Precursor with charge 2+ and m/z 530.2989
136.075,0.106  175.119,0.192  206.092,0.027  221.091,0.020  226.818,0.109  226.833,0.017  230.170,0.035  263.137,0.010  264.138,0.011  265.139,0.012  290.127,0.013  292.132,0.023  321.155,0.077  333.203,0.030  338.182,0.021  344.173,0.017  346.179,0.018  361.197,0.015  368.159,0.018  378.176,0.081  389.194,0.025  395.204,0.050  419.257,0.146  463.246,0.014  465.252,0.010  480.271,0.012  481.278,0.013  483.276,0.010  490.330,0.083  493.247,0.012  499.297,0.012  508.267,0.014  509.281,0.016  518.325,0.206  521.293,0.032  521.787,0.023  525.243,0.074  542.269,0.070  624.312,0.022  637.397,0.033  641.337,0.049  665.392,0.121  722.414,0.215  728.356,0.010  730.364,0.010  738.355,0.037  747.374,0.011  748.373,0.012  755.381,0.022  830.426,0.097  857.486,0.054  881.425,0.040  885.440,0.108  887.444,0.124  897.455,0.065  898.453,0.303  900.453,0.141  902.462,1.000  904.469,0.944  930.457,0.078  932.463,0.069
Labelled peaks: immonium Y = 136.075, y1 = 175.119, y2-NH3 = 321.155, y2 = 338.182, internal FGY = 368.159, y3-NH3 = 378.176, y3 = 395.204, a3 = 490.330, b3 = 518.325, prec-H2O 2+ = 521.293, prec-NH3 2+ = 521.787, y4-NH3 = 525.243, y4 = 542.269, a4 = 637.397, b4 = 665.392, b5 = 722.414
Assignment: (+304.21)-VGGFGYR
Conf.: tentative
Other candidates: (+304.21)-VGGGFYR [speculative]
The order of two neighbouring residues is in doubt.

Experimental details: The digest was prepared with trypsin. Spectra were acquired on Orbitrap Fusion Lumos.